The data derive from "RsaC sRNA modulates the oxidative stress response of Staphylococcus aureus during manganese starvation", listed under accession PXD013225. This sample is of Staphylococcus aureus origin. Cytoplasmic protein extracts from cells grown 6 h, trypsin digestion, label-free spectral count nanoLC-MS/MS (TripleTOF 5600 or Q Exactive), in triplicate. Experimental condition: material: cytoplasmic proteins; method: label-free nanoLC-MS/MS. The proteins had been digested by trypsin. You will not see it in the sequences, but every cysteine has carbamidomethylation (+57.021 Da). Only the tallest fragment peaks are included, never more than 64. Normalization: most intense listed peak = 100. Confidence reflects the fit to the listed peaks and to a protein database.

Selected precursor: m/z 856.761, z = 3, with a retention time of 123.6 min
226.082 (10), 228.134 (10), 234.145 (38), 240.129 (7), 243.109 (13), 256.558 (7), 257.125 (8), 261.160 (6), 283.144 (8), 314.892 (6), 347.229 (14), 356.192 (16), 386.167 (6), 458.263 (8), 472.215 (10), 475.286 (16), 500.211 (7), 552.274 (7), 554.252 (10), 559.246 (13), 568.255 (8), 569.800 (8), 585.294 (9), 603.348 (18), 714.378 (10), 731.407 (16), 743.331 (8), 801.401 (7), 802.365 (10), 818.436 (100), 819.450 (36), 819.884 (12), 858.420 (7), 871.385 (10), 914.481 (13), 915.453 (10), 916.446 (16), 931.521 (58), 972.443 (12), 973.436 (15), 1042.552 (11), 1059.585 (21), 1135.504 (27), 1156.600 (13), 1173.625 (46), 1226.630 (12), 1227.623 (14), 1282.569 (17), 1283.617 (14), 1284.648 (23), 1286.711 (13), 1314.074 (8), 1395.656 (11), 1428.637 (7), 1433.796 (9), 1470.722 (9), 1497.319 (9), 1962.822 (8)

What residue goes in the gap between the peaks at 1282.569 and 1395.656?
The gap is 113.087, which matches leucine or isoleucine (L/I), residue mass 113.084.

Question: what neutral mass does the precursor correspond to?
Neutral mass = 3 × (m/z − 1.00728) = 2567.261 Da.

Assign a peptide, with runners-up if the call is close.
GVDNNKDQTYFLNQLSQQQLSK
Estimated confidence: 99%

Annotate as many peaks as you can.
228.134: internal LN
234.145: y_2
243.109: internal NQ
257.125: internal QQ
261.160: internal FL
347.229: y_3
356.192: internal LNQ
386.167: b_4
458.263: y_4-NH3
472.215: a_5
475.286: y_4
500.211: b_5
559.246: b_10-H2O²⁺
568.255: b_10²⁺
603.348: y_5
714.378: y_6-NH3
731.407: y_6
743.331: b_7
818.436: y_7
871.385: b_8
931.521: y_8
972.443: b_9
1042.552: y_9-NH3
1059.585: y_9
1135.504: b_10
1156.600: y_10-NH3
1173.625: y_10
1282.569: b_11
1284.648: prec²⁺
1286.711: y_11
1395.656: b_12

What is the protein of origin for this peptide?
tRNA-specific 2-thiouridylase MnmA (mnmA, Q931Q6), residues 144 to 165.

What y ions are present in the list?
y2, y3, y4, y5, y6, y7, y8, y9, y10 and y11.